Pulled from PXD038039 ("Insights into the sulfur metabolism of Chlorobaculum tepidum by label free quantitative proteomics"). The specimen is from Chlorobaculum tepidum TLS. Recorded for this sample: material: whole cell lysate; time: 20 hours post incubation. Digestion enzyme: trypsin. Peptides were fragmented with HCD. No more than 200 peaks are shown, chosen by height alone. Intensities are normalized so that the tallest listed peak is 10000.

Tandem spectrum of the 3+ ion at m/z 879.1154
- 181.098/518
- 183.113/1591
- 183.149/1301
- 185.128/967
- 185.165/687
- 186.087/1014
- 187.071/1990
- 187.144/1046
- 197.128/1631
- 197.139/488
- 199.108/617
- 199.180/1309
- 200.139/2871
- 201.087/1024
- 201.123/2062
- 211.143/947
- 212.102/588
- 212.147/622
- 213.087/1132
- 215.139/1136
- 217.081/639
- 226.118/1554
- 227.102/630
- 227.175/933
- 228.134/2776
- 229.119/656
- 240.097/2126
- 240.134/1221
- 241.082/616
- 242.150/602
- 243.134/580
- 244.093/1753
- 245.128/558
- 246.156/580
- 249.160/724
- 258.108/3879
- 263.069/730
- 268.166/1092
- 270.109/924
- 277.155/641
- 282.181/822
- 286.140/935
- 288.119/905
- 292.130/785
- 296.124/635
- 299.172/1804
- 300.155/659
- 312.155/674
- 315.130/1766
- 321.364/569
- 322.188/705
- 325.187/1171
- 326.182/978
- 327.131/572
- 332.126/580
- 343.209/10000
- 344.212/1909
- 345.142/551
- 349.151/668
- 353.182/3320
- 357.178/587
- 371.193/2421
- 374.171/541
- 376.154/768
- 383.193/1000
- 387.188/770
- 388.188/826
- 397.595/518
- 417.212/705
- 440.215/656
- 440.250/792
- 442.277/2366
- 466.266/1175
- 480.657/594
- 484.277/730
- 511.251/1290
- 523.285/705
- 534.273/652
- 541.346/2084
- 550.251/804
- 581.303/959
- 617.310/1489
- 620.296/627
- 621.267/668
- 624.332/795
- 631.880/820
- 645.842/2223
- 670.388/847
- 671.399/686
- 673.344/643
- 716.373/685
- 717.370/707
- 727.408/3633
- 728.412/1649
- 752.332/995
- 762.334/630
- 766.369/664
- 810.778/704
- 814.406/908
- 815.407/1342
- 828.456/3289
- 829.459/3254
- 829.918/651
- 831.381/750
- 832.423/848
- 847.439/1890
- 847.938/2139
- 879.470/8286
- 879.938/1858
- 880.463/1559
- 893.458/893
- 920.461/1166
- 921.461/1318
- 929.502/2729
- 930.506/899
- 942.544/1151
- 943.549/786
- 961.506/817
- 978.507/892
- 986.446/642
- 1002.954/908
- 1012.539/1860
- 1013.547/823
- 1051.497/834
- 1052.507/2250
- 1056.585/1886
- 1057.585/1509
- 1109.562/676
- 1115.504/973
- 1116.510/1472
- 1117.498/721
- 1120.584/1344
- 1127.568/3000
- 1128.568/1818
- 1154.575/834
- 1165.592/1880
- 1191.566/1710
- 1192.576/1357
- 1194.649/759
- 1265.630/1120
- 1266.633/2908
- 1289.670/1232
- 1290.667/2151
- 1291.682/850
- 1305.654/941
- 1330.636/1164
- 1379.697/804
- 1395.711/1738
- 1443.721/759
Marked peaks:
246.156	y_2
343.209	y_3
442.277	y_4
541.346	y_5
670.388	y_6
727.408	y_7
828.456	y_8
929.502	y_9
1191.566	y_11
258.108	b_2
371.193	b_3
484.277	b_4
832.423	b_7
326.182	y_3-NH3
1012.539	y_10-CH4SO
1127.568	y_11-CH4SO
893.458	y_17-H2O 2+
240.097	b_2-H2O
241.082	b_2-NH3
353.182	b_3-H2O
466.266	b_4-H2O
523.285	b_5-H2O
814.406	b_7-H2O
268.166	internal-VPA
270.109	internal-TGE-H2O
286.140	internal-GEV
288.119	internal-TGE
299.172	internal-LGQ
349.151	internal-GQY
376.154	internal-IDM(+15.99)
387.188	internal-LASD
344.212	y_3 isotope
728.412	y_7 isotope
829.459	y_8 isotope
930.506	y_9 isotope
1013.547	y_10-CH4SO isotope
1128.568	y_11-CH4SO isotope
1192.576	y_11 isotope
Best candidate: EQLLGQYLASDIIDM(+15.99)TTGEVVPAR (confident, 99%)
Matched intensity: 36% | Bond coverage: 13 of 23 | Protein's organism: Chlorobaculum tepidum | Order not fixed by the main ion series: E1-Q2, G5-Y7, L8-I13, D14-M15, A23-R24